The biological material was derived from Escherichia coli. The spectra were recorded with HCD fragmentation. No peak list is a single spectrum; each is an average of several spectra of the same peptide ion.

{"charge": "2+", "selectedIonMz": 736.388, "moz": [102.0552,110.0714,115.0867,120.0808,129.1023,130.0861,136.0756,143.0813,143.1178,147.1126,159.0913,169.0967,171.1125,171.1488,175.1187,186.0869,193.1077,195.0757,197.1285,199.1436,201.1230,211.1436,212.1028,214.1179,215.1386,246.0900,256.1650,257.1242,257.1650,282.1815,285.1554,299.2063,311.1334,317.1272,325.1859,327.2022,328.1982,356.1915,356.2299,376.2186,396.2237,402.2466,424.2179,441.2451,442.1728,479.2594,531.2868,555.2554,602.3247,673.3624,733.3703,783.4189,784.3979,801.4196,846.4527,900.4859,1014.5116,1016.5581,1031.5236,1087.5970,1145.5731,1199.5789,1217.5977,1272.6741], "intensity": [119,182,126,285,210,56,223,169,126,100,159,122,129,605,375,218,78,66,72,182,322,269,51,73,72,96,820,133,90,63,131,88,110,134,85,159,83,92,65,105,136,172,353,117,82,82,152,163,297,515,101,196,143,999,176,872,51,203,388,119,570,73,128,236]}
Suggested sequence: AALANMVQAAQ(deam)NLR
Probability correct: 99%
Calculated monoisotopic mass: 1470.7613 Da; From protein: 5-methyltetrahydropteroyltriglutamate--homocysteine methyltransferase (metE, P25665); Order not fixed by the main ion series: N12-L13
Ion assignments:
mz,ion
801.4196,y7
900.4859,y8
256.1650,b3
1145.5731,y10
673.3624,y6
1031.5236,y9
175.1187,y1
424.2179,b5-NH3
602.3247,y5
186.0869,AN internal
402.2466,y3
143.0813,b2
555.2554,b6-NH3
327.2022,b4
531.2868,y4
784.3979,y7-NH3
317.1272,ANM internal
115.0867,a2
441.2451,b5
246.0900,NM internal
257.1650,b3 iso1
299.2063,a4
1199.5789,y11-NH3
1014.5116,y9-NH3